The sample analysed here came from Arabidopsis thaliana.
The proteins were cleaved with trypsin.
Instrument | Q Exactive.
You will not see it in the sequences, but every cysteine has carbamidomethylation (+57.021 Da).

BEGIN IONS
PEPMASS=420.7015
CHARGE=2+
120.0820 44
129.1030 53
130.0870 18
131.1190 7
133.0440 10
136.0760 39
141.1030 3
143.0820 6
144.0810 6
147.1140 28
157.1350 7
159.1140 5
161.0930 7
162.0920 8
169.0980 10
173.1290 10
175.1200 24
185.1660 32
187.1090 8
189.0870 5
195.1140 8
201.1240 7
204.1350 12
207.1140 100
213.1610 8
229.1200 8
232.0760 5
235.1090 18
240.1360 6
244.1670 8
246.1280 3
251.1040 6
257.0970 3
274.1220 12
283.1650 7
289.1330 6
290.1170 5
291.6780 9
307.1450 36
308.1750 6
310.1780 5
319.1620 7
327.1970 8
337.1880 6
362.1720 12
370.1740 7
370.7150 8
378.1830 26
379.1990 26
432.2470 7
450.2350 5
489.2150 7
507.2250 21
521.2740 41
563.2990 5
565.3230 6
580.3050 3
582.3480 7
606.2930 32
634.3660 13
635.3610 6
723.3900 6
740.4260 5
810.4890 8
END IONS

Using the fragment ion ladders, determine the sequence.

Neutral mass 839.388 Da (precursor m/z 420.7015, 2+).

y ions: C-terminus first, starting mass water plus a proton (19.018):
y1 147.1140: +128.0962 = K
y2 307.1450: +160.0310 = C(+57.02)
y3 378.1830: +71.0380 = A
y4 507.2250: +129.0420 = E
y5 606.2930: +99.0680 = V
From: last y ion; to: whole peptide (MH+); difference: 234.10 = possibly A + Y, or F + S, or H + P

What the steps support is (234.10 Da)VEACK; they leave the rest open.

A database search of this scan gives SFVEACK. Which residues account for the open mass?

SF weighs 234.100, for the gap of 234.10.
Its calculated mass is 839.385 Da, and the precursor gives 839.388.

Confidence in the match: almost certain, 99%
Fragment matches: y1 147.11, y2 307.15, y3 378.18, y4 507.23, y5 606.29, b2 235.11, y1-H2O 129.10, y1-NH3 130.09, y2-H2O 289.13, y2-NH3 290.12, y4-H2O 489.22, a2 207.11, imm F 120.08, imm C(cam) 133.04